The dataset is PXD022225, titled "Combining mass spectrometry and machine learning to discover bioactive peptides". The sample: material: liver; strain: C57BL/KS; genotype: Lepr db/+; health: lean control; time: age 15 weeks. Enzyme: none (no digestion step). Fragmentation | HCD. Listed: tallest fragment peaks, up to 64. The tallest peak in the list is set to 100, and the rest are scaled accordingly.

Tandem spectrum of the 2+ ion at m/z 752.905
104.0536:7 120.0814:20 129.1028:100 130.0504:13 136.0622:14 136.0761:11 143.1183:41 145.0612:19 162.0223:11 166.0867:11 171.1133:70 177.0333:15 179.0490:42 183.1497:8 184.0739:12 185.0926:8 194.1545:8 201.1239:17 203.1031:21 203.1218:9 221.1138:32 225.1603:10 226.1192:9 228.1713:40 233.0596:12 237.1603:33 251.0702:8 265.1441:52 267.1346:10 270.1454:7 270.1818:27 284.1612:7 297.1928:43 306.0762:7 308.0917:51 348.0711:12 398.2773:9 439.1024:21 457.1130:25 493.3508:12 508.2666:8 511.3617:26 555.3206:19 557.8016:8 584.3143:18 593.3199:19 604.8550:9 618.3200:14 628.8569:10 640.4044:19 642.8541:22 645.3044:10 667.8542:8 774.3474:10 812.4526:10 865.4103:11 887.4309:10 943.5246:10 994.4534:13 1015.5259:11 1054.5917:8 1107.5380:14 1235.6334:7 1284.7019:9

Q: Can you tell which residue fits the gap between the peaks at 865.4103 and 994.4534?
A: The separation is 129.0431, consistent with glutamate (E) at residue mass 129.0426.

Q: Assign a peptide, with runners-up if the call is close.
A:
#1 AVVKLEGDNKMVTT	almost certain

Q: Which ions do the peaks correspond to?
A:
* 104.05 = immonium M
* 143.12 = a2
* 171.11 = b2
* 203.10 = y2-H2O
* 221.11 = y2
* 270.18 = b3
* 398.28 = b4
* 493.35 = b5-H2O
* 511.36 = b5
* 584.31 = b11-H2O^2
* 593.32 = b11^2
* 618.32 = y11^2
* 640.40 = b6
* 642.85 = b12^2
* 667.85 = y12^2
* 812.45 = b8
* 865.41 = y8
* 994.45 = y9
* 1054.59 = b10
* 1107.54 = y10
* 1235.63 = y11
* 1284.70 = b12

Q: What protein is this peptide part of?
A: Fatty acid-binding protein, liver (Fabp1, P12710), residues 81 to 94.

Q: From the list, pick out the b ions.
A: b2, b3, b4, b5, b6, b8, b10, b11 and b12.